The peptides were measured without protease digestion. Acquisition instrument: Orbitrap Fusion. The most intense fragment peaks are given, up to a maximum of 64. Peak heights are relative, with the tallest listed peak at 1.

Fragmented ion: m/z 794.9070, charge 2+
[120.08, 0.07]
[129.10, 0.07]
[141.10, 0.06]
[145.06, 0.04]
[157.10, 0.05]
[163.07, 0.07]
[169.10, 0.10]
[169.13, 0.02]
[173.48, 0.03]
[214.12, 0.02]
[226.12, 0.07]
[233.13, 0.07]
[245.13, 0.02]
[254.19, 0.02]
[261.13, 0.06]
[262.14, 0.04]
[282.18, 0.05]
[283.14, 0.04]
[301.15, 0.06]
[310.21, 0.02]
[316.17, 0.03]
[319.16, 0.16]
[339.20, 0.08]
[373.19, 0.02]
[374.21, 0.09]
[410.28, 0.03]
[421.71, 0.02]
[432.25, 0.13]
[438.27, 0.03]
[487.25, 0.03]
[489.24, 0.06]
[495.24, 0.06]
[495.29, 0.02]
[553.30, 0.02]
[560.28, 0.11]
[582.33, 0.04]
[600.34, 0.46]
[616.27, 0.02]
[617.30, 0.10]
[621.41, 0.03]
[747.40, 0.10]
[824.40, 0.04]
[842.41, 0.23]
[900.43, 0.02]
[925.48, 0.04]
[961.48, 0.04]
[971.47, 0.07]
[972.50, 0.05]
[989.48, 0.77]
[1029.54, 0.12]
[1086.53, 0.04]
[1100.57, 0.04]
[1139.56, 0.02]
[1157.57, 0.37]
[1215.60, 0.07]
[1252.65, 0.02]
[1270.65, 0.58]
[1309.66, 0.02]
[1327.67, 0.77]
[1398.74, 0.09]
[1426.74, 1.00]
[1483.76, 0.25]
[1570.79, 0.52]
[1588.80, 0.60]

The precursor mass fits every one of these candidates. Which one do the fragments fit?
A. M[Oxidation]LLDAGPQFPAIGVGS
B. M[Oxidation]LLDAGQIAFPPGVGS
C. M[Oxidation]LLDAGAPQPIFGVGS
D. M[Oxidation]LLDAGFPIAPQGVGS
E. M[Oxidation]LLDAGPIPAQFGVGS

Selected: A, M[Oxidation]LLDAGPQFPAIGVGS.

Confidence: 99%
Fragment assignments: y2 at 163.07, y3 at 262.14, y4 at 319.16, y5 at 432.25, y7 at 600.34, y8 at 747.40, y11 at 1029.54, y12 at 1100.57, y13 at 1215.60, b2 at 261.13, b3 at 374.21, b4 at 489.24, b5 at 560.28, b6 at 617.30, b8 at 842.41, b9 at 989.48, b10 at 1086.53, b11 at 1157.57, b12 at 1270.65, b13 at 1327.67, b14 at 1426.74, b15 at 1483.76, y2-H2O at 145.06, y4-H2O at 301.15, y7-H2O at 582.33, b3-CH4SO at 310.21, b6-CH4SO at 553.30, b8-H2O at 824.40, b9-CH4SO at 925.48, b9-H2O at 971.47, b11-H2O at 1139.56, b12-H2O at 1252.65, b13-H2O at 1309.66, a2 at 233.13, a9 at 961.48, a14 at 1398.74, parent at 1588.80, internal GV-CO at 129.10, internal PA-CO at 141.10, internal GV at 157.10, internal PA at 169.10, internal GVG at 214.12, internal PQ at 226.12, internal FP at 245.13, internal PAI at 282.18, internal GPQ at 283.14, internal FPA at 316.17, internal PAIG at 339.20, internal PQF at 373.19, internal PAIGV at 438.27, internal PAIGVG at 495.29, immonium F at 120.08